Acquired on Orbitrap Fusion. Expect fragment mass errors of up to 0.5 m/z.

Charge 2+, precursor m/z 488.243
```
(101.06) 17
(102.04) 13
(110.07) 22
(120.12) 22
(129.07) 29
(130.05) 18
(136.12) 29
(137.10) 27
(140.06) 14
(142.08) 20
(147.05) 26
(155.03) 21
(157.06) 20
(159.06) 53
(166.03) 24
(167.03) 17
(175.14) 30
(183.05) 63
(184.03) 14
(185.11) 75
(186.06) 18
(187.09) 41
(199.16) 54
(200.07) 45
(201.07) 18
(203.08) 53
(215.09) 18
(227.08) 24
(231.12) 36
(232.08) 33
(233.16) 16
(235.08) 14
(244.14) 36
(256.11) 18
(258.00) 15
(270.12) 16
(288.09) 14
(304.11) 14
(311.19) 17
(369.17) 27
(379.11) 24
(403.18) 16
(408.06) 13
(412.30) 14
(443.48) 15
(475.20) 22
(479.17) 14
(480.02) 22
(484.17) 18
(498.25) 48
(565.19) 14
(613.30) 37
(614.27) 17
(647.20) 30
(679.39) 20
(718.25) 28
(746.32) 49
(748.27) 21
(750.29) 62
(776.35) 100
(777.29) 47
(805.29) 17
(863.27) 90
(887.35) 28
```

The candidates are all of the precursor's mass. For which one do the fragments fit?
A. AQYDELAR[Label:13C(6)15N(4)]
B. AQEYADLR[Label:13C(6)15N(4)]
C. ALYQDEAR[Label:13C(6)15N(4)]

A = AQYDELAR[Label:13C(6)15N(4)].

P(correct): 99%
Peaks accounted for: 136.12 imm. Y | 183.05 b2-NH3 | 185.11 y1 | 256.11 y2 | 369.17 y3 | 479.17 prec-H2O++ | 498.25 y4 | 613.30 y5 | 614.27 y5 M+1 | 776.35 y6 | 777.29 y6 M+1 | 887.35 y7-NH3